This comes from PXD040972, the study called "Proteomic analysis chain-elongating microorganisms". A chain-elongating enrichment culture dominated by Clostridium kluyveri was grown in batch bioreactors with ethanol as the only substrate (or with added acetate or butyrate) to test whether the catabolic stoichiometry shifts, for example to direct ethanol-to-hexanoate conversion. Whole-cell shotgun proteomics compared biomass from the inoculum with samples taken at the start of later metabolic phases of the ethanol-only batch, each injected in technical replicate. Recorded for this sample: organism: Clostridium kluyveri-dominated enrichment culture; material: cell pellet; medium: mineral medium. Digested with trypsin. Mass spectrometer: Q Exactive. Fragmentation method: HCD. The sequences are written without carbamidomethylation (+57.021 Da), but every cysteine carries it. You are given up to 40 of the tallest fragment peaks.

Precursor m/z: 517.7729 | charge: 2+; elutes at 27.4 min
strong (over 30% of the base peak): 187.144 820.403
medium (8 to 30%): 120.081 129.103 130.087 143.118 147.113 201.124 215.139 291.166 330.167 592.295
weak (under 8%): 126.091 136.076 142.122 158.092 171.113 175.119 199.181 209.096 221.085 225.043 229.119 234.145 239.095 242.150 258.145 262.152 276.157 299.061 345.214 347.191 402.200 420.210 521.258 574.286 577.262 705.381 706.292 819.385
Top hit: TLDIATEGSK (0.99)
Modifications: none | Elemental formula: C43H75N11O18 | Calculated monoisotopic mass: 1033.5292 Da | Explained intensity: 71% | Residues whose order the peaks leave open: T1-L2
Peak labels: 129.103 = y1-H2O, 130.087 = y1-NH3, 147.113 = y1, 187.144 = a2, 201.124 = internal LD-CO, 215.139 = b2, 229.119 = internal LD, 234.145 = y2, 291.166 = y3, 330.167 = b3, 402.200 = y4-H2O, 420.210 = y4, 521.258 = y5, 574.286 = y6-H2O, 592.295 = y6, 705.381 = y7, 820.403 = y8